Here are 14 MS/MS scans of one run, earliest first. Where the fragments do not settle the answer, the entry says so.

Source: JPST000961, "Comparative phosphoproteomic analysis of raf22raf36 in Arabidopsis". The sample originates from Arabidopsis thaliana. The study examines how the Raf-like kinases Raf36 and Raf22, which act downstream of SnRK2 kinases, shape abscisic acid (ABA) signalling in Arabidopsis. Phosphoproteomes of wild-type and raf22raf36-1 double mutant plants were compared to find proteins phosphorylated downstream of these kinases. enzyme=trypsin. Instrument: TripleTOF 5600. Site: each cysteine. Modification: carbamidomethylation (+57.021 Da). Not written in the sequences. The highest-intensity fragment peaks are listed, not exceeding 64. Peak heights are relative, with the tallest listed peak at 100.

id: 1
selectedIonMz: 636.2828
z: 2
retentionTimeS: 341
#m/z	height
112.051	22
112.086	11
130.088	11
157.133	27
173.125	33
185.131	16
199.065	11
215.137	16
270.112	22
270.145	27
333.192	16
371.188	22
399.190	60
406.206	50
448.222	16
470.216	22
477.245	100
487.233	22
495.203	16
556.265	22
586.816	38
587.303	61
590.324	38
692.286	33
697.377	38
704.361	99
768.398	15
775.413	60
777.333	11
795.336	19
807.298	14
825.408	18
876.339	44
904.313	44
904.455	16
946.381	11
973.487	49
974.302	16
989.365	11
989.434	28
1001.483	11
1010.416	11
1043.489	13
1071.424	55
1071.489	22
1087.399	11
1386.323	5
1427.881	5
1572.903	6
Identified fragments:
y4 406.21
y5 477.25
y6 590.32
y7 704.36
y8 775.41
y9 904.46
b7 795.34
b10 1010.42
y10-H3PO4 973.49
y10-H3PO4^2+ 487.23
b3-H3PO4 270.15
b4-H3PO4 399.19
b5-H3PO4 470.22
b7-H2O 777.33
b8-H3PO4 768.40
b9-H3PO4 825.41
a2 173.13
precursor-H3PO4^2+ 587.30
int IA-CO 157.13
int IA 185.13
imm(R-NH3) 112.09
Best hit: SIS(ph)EANIAGSSR
Probability correct: 85%
Alternative assignments: S(ph)ISEANIAGSSR, probability 10%
The fragments leave the site open.
Cleavages seen: 7 of 11

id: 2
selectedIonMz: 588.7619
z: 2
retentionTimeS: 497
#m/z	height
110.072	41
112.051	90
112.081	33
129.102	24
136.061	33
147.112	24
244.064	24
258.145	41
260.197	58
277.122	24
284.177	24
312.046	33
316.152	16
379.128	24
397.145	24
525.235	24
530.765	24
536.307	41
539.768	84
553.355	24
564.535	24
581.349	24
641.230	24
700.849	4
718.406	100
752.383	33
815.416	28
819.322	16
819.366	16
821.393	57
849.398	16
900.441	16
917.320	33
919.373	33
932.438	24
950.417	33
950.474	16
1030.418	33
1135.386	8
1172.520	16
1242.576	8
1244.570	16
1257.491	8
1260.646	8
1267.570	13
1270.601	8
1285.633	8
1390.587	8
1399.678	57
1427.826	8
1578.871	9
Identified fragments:
y1 147.11
y2 260.20
y4 536.31
y6 752.38
y7 919.37
b2 258.15
b5 641.23
b7 917.32
b8 1030.42
y1-H2O 129.10
y7-H3PO4 821.39
b7-H3PO4 819.37
b8-H3PO4 932.44
a3 397.15
precursor-H3PO4^2+ 539.77
Best hit: KES(ph)SEFELK
Probability correct: 95%
Cleavages seen: 5 of 8

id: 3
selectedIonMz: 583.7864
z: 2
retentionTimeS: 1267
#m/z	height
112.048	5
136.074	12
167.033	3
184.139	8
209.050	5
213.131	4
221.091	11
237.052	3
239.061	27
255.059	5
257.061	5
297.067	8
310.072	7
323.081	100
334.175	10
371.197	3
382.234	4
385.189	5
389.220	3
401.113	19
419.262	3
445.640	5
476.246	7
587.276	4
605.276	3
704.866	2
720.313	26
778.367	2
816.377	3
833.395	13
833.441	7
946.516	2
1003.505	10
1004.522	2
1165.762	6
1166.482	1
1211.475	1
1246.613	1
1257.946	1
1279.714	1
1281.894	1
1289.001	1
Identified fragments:
y4 476.25
y6 720.31
y7 833.40
y9 1003.51
b2 221.09
b3 334.18
b7 778.37
y5-H2O 587.28
y7-NH3 816.38
imm(Y) 136.07
Best hit: YGLLDESQNK
Probability correct: 99%
Cleavages seen: 6 of 9

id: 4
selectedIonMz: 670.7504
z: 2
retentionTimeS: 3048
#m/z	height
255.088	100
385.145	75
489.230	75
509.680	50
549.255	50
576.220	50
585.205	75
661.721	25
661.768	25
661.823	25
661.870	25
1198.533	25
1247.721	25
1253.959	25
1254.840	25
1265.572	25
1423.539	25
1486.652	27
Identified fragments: none made
Best hit: no confident match

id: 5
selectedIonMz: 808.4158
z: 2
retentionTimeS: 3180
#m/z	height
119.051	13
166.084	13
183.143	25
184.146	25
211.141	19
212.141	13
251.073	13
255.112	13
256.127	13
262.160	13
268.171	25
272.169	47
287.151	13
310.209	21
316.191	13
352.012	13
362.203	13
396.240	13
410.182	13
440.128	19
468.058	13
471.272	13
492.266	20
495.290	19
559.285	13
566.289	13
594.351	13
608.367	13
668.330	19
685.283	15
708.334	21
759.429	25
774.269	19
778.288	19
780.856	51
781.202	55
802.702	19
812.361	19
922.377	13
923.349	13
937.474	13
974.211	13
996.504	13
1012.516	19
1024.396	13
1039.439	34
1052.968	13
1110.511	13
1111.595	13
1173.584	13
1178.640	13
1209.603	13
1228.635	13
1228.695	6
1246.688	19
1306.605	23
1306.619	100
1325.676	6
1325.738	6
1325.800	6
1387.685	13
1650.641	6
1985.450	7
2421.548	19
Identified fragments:
y2 272.17
y9 1039.44
y10 1110.51
y12 1306.62
b2 211.14
b3 310.21
y8-H2O 922.38
y8-NH3 923.35
y10-H3PO4 1012.52
y11-H3PO4 1111.60
y13-H2O 1387.69
b13-H3PO4 1246.69
precursor-H3PO4^2+ 759.43
int PVAVQ 495.29
Best hit: LPVPVAVQAQSSS(ph)PR
Probability correct: 80%
Alternative assignments: LPVPVAVQAQS(ph)SSPR, probability 5%; LPVPVAVQAQSS(ph)SPR, probability 5%
The fragments leave the site open.

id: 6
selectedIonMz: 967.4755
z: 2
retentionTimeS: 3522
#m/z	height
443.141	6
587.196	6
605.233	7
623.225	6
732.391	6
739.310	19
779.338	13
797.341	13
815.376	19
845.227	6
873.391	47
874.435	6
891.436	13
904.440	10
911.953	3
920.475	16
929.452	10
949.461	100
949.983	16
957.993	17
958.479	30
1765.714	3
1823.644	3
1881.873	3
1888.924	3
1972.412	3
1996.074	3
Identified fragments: none made
Best hit: unknown

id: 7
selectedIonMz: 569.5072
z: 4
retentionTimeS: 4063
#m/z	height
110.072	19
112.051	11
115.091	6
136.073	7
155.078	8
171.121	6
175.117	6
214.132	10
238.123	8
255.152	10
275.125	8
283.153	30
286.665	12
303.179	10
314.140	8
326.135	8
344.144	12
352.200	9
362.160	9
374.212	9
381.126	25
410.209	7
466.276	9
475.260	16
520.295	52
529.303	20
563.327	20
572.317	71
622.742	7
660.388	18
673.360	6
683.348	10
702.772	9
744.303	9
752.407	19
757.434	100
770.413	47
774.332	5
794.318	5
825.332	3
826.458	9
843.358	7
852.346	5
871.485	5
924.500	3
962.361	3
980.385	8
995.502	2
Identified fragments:
y1 175.12
y3 303.18
y4 374.21
y5 475.26
y6 572.32
y6^2+ 286.67
y7 673.36
y8 770.41
b3 362.16
b13^2+ 702.77
b16^2+ 852.35
y8-H2O 752.41
y10-H2O 924.50
b3-H2O 344.14
b11-H2O^2+ 622.74
b14-H2O^2+ 744.30
imm(H) 110.07
Best hit: HSHHHSSST(ph)PSAATPTPTAGAR
Probability correct: 30%
Alternative assignments: HSHHHS(ph)SSTPSAATPTPTAGAR, probability 15%; HSHHHSSS(ph)TPSAATPTPTAGAR, probability 15%; HSHHHSS(ph)STPSAATPTPTAGAR, probability 10%; another sequence or form, probability 30%
The fragments leave the site open.

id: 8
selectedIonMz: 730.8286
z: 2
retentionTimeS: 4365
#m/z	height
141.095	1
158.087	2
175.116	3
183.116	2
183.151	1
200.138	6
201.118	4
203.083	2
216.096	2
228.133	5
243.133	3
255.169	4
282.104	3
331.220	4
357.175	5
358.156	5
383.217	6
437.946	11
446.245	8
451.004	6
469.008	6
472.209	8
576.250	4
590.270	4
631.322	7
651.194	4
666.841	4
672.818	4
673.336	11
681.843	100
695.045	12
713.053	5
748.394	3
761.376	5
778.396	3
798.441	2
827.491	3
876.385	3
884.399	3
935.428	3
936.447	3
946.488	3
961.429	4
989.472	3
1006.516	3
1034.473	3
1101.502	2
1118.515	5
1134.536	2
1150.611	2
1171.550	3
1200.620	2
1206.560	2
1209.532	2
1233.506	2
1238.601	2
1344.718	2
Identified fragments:
y1 175.12
y2 331.22
y7 876.39
y8 989.47
y10 1233.51
b2 228.13
b3 357.18
b4 472.21
y6-H3PO4 631.32
y7-H3PO4 778.40
y8-H3PO4^2+ 446.25
y9-H3PO4 1006.52
a2 200.14
precursor-H3PO4^2+ 681.84
int IE 243.13
Best hit: NIEDIFSSGS(ph)RR
Probability correct: 45%
Alternative assignments: NIEDIFSS(ph)GSRR, probability 30%; NIEDIFS(ph)SGSRR, probability 25%
The fragments leave the site open.

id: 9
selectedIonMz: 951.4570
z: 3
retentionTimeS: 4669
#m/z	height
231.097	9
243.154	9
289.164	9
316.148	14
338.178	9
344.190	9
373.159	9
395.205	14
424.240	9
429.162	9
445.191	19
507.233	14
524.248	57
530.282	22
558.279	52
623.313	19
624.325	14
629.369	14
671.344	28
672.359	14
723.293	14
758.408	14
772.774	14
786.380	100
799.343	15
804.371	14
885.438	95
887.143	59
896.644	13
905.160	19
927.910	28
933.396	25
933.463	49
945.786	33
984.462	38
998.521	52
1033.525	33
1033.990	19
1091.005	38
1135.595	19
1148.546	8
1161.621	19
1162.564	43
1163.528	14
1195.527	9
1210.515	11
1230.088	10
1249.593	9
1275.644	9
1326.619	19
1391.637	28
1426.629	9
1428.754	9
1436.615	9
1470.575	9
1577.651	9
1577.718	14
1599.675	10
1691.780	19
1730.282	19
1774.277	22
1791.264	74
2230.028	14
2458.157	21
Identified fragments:
y2 338.18
y3 395.21
y4 524.25
y5 623.31
y6 786.38
y7 885.44
y8 998.52
y11 1391.64
y13 1577.72
b9 1033.53
b10 1162.56
b11 1275.64
b15 1691.78
b16^2+ 927.91
b17^2+ 984.46
b18^2+ 1033.99
b19 2230.03
b21 2458.16
b22-NH3^2+ 1249.59
precursor-NH3^3+ 945.79
int TE 231.10
Best hit: KTELGVEEFEIDADDYIVYVEGYR
Probability correct: 99%
Cleavages seen: 12 of 23

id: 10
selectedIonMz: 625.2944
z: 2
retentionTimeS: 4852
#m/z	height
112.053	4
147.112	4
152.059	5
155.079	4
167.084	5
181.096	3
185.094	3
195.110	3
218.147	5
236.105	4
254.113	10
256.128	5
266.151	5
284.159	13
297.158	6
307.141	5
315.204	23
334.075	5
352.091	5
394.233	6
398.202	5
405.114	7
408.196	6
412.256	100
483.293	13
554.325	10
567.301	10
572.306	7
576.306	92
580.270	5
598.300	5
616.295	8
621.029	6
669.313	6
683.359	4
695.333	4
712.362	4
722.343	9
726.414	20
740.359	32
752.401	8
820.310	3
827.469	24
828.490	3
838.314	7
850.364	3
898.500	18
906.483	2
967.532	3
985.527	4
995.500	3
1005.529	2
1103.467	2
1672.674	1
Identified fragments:
y1 147.11
y2 218.15
y3 315.20
y4 412.26
y5 483.29
y6 554.33
y8 726.41
y9 827.47
y10 898.50
y11 985.53
b3 352.09
b12 1103.47
y11-H2O 967.53
b2-H3PO4 167.08
b3-H3PO4 254.11
b3-H2O 334.08
b4-H2O 405.11
b8-H3PO4 669.31
b9-H3PO4 740.36
b9-H2O 820.31
precursor-H3PO4^2+ 576.31
precursor-H2O^2+ 616.30
int PS 185.09
int PSA 256.13
int APP 266.15
Best hit: S(ph)PSATTAAAPPAK
Probability correct: 99%
Cleavages seen: 10 of 12

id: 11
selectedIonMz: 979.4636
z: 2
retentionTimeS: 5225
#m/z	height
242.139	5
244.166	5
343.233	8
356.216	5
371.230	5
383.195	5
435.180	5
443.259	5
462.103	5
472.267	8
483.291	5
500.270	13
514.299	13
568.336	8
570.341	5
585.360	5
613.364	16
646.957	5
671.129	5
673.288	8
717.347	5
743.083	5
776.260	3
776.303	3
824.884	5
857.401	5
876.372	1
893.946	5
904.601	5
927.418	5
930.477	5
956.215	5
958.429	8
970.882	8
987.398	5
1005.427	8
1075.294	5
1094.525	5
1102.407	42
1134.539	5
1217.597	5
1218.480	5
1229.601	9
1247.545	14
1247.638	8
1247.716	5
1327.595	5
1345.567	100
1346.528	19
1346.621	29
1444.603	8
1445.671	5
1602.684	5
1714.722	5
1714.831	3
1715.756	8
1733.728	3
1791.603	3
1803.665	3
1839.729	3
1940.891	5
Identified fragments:
y2 244.17
y4 472.27
y12 1345.57
y12^2+ 673.29
y15 1602.68
y16 1715.76
b3 356.22
b4 443.26
b6 613.36
a6 585.36
precursor-H3PO4^2+ 930.48
int LSAV 371.23
Best hit: LELSAVPSSY(ph)SSGQLDPK
Probability correct: 60%
Alternative assignments: LELSAVPSSYSS(ph)GQLDPK, probability 10%; LELSAVPSSYS(ph)SGQLDPK, probability 10%; another sequence or form, probability 20%
The fragments leave the site open.

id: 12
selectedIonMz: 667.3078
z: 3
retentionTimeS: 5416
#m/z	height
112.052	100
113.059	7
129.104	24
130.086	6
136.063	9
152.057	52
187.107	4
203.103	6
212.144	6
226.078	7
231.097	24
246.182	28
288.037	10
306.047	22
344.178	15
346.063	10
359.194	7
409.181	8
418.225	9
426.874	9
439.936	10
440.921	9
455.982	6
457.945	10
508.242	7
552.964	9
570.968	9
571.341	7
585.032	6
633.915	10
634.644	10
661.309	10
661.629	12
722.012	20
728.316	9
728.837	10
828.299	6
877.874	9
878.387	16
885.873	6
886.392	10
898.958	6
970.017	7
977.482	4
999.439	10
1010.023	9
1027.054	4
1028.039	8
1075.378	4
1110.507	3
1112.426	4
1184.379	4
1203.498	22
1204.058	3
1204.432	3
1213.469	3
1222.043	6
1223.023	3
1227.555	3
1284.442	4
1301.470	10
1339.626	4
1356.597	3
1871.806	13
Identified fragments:
y2 246.18
y4 418.23
y6 661.31
y7 828.30
y9 1075.38
y10 1204.43
y11 1301.47
y15^2+ 885.87
y16 1871.81
b3 359.19
b5 571.34
b15^2+ 877.87
y1-NH3 130.09
y3-NH3 344.18
y11-H3PO4 1203.50
y11-NH3 1284.44
precursor-H3PO4^3+ 634.64
precursor-NH3^3+ 661.63
Best hit: KTEIVKPESCS(ph)NEGDVK
Probability correct: 75%
Alternative assignments: KTEIVKPES(ph)CSNEGDVK, probability 25%
The fragments leave the site open.

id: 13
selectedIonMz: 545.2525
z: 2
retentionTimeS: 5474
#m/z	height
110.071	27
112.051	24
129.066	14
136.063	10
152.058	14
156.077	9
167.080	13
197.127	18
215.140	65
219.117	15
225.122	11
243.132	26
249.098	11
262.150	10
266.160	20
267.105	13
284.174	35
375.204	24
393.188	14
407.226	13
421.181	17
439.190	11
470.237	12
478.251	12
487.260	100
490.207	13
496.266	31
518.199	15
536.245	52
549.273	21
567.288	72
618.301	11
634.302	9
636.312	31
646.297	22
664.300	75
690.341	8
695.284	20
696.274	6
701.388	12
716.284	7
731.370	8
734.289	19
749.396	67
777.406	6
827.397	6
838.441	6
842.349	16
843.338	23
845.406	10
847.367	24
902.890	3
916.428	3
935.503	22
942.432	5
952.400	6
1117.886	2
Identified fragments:
y2 284.17
y4 470.24
y5 567.29
y6 734.29
y7 847.37
b2 243.13
y2-H2O 266.16
y5-H2O 549.27
y6-H3PO4 636.31
y6-H2O 716.28
y7-H3PO4 749.40
y7-H3PO4^2+ 375.20
y8-H2O 942.43
b2-H2O 225.12
b8-H3PO4 845.41
a2 215.14
precursor-H3PO4^2+ 496.27
precursor-H2O^2+ 536.25
int PGEH 421.18
imm(H) 110.07
Best hit: EIIS(ph)PGEHK
Probability correct: 98%
Cleavages seen: 5 of 8

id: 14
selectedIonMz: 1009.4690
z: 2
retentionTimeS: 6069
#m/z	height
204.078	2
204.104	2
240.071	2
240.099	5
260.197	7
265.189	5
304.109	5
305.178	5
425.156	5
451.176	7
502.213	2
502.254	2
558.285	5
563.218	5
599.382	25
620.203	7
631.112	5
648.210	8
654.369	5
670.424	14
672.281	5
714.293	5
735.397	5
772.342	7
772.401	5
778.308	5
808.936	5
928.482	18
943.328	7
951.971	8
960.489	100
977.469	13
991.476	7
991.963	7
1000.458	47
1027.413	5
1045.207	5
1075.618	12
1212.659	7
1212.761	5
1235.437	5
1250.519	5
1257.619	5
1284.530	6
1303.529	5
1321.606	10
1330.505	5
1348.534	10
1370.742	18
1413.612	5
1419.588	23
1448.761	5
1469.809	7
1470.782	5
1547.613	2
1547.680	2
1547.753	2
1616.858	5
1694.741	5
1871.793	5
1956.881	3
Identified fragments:
y2 260.20
y5 599.38
y6 670.42
y9 1075.62
y10 1212.66
y12 1370.74
y13 1469.81
y13^2+ 735.40
y14 1616.86
y14^2+ 808.94
b5 648.21
b8 943.33
b10 1235.44
b11 1348.53
b12 1419.59
b16 1871.79
b11-CH4SO 1284.53
b11-H2O 1330.51
b12-H3PO4 1321.61
b14-H3PO4 1547.68
b15-CH4SO 1694.74
precursor-H3PO4^2+ 960.49
precursor-CH4SO^2+ 977.47
precursor-H2O^2+ 1000.46
Best hit: S(ph)M(ox)SFVGTHEYLAPEIIK
Probability correct: 85%
Alternative assignments: SM(ox)S(ph)FVGTHEYLAPEIIK, probability 15%
The fragments leave the site open.
Cleavages seen: 10 of 16